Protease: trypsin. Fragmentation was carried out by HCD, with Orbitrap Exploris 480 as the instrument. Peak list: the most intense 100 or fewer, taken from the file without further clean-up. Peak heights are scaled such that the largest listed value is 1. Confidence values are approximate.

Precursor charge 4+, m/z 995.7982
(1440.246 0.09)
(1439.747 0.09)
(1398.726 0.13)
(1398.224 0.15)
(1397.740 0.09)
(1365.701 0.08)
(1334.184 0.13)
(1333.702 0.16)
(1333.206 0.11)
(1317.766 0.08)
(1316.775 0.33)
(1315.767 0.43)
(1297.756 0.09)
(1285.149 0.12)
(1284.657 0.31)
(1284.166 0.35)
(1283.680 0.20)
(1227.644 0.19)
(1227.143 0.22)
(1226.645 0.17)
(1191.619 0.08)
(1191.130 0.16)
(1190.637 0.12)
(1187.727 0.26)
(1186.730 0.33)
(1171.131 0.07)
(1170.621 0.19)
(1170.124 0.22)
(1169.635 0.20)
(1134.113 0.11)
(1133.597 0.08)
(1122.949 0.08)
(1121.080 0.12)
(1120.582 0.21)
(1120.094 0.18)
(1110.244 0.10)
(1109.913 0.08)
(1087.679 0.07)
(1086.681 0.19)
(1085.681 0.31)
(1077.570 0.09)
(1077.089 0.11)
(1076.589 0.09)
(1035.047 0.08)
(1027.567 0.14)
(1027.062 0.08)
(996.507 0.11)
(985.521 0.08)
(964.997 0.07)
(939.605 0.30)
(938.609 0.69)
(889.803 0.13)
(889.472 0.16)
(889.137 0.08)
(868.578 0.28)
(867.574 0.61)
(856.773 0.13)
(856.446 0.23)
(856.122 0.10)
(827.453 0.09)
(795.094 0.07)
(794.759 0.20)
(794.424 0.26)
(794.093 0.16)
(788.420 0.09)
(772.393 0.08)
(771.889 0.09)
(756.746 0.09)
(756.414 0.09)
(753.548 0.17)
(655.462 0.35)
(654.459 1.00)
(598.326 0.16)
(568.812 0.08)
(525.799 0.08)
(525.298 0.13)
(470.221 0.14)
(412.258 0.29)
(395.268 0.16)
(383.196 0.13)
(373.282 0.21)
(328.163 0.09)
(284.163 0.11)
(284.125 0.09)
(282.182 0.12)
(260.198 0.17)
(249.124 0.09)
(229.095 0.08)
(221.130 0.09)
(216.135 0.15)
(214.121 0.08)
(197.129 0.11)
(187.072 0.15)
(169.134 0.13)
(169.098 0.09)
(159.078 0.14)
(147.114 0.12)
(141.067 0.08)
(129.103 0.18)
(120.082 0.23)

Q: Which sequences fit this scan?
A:
1. GEPVSKPPFPAQSGYWAKPTIVNNVETFANVPAIIIK (99%)

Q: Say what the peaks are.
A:
y1 147.114
y2 260.198
y3 373.282
y6 654.459
y8 867.574
y9 938.609
y10 1085.681
y11 1186.730
y12 1315.767
b2 187.072
b3 284.125
b4 383.196
b5 470.221
b6 598.326
b15 2+ 771.889
b21 2+ 1120.094
b22 2+ 1169.635
b23 2+ 1226.645
b24 2+ 1283.680
b24 3+ 856.122
b25 2+ 1333.206
b25 3+ 889.137
b26 2+ 1397.740
y1-H2O 129.103
y12-H2O 1297.756
a2 159.078
PA internal 169.098
PV-CO internal 169.134
PV internal 197.129
VN internal 214.121
SK internal 216.135
TF-CO internal 221.130
NN internal 229.095
TF internal 249.124
PAI internal 282.182
PVS internal 284.163
VNN internal 328.163
PAII internal 395.268
PVSK internal 412.258
imm F 120.082
y6 iso1 655.462
b15 2+ iso1 772.393
y8 iso1 868.578
b25 3+ iso1 889.472
b25 3+ iso2 889.803
y9 iso1 939.605
y10 iso1 1086.681
y10 iso2 1087.679
y11 iso1 1187.727
b23 2+ iso1 1227.143
b23 2+ iso2 1227.644
y12 iso1 1316.775
b25 2+ iso1 1333.702

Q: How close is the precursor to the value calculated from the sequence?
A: The mass error is +9.8 ppm, as the calculated m/z is 995.7885.

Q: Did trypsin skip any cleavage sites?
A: None.